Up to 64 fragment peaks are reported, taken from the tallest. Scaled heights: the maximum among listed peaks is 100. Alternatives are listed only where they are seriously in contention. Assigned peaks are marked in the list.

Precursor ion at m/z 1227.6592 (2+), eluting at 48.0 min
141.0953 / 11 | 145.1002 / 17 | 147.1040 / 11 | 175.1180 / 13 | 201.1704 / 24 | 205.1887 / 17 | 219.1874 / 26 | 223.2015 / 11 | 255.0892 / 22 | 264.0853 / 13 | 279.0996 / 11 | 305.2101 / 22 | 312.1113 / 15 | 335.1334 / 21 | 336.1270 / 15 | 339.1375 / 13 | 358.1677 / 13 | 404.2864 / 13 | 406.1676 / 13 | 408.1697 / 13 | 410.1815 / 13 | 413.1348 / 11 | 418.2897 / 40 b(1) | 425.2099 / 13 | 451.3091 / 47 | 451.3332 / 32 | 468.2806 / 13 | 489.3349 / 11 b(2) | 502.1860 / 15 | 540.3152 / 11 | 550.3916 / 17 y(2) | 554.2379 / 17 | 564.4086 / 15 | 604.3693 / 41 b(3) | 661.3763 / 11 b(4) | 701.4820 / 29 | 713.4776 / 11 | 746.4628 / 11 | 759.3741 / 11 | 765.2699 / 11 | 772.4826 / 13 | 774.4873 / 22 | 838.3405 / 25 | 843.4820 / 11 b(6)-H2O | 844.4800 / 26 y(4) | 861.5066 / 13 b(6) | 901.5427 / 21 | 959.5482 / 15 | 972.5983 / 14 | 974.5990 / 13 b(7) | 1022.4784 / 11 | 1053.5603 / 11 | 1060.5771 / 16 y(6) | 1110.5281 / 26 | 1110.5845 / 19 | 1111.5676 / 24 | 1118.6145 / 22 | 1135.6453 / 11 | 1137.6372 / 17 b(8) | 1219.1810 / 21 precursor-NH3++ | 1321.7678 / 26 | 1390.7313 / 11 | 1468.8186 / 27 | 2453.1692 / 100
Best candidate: (itraq8)-LADGISLYSIGTDMYVK(itraq8) (fairly high)
Modifications: an iTRAQ 8-plex tag on the N-terminus and an iTRAQ 8-plex tag on K17
Formula: C97[13C]14H180N24[15N]2O33S
Theoretical neutral mass: 2453.3337 Da
Explained intensity: 20%
Cleavages seen: 10 of 16
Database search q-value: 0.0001
Protein's organism: Arachis hypogaea

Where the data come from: Organism: Arachis hypogaea. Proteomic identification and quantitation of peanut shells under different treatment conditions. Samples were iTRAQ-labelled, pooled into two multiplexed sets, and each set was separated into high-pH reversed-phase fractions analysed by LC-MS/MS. Conditions of this sample: run type: fraction series; material: shell; extract: high-pH reversed-phase peptide fraction; itraq channels: mixed treatment conditions. Enzyme: trypsin. Data acquired on TripleTOF 5600.